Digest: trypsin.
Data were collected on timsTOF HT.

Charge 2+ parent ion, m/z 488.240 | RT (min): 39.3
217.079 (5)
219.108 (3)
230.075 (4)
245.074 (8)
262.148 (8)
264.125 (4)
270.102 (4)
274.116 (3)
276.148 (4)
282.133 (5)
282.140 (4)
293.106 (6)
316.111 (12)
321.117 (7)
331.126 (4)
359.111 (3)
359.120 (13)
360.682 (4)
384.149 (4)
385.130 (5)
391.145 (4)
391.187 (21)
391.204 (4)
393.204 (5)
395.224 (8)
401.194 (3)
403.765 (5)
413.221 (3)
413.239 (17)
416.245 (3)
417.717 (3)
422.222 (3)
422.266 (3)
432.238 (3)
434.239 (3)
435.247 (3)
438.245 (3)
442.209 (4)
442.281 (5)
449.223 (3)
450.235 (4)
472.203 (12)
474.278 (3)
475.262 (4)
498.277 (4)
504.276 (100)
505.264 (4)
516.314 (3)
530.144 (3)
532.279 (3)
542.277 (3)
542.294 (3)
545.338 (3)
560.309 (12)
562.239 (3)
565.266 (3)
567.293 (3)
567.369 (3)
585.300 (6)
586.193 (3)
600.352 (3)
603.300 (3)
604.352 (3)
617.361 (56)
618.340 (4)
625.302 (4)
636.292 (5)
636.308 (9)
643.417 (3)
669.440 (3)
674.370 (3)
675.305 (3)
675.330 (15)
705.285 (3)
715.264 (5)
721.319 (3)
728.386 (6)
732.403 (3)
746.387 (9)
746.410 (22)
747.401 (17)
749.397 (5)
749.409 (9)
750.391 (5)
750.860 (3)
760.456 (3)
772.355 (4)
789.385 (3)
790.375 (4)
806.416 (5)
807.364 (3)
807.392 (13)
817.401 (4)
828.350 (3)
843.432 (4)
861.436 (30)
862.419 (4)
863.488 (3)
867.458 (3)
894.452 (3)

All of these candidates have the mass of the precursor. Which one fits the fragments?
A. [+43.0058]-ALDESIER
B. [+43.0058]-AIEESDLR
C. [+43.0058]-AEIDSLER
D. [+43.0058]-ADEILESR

D, peptide [+43.0058]-ADEILESR.

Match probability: 90%
Identified fragments:
ion	m/z
y(2)+	262.148
y(3)+	391.187
y(4)+	504.276
y(5)+	617.361
y(6)+	746.410
y(7)+	861.436
b(2)+	230.075
b(3)+	359.120
b(4)+	472.203
y(6)-H2O+	728.386
y(7)-H2O+	843.432
y(7)-H2O++	422.222
a(3)+	331.126